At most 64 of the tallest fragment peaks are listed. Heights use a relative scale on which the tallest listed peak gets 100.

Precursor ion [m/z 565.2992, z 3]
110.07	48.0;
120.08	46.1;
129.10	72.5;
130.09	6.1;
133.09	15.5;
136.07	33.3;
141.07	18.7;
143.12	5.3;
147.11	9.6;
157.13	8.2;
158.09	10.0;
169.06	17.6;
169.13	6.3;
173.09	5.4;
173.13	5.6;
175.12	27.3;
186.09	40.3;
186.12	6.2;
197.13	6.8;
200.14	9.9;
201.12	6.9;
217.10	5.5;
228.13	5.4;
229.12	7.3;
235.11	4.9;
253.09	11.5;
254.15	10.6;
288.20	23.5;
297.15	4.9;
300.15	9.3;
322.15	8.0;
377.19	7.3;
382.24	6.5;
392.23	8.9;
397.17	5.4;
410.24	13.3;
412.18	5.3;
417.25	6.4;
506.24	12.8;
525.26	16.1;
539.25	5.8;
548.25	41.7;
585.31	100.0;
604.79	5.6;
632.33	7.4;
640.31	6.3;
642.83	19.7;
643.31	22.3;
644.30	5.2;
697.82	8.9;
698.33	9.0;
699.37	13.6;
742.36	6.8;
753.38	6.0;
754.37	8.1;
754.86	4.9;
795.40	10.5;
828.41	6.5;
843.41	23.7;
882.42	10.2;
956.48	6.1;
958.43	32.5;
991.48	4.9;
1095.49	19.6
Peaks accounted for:
  175.12 y1 +R
  288.20 y2 +I
  417.25 y3 +E
  585.31 y10^2
  642.83 y11^2 +D
  699.37 y12^2 +L
  169.06 b2 +(pyro)-QG
  297.15 b3 +K
  410.24 b4 +L
  525.26 b5 +D
  158.09 y1-NH3
  956.48 y8-NH3
  392.23 b4-H2O
  141.07 a2
  382.24 a4
Suggested sequence: (pyro)-QGKLDPVIGRDDEIR
ID confidence: 99%
Monoisotopic mass: 1692.8795 Da
Measured neutral mass: 1692.876 Da
Order not shown by the fragments: Q1-G2, P6-D12

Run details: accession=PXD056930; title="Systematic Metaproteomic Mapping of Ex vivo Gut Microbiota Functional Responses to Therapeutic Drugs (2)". Sample details: organism: human gut metagenome; material: feces (ex vivo cultured gut microbiota). Digest: trypsin. Instrument: Orbitrap Exploris 480; fragmentation: HCD.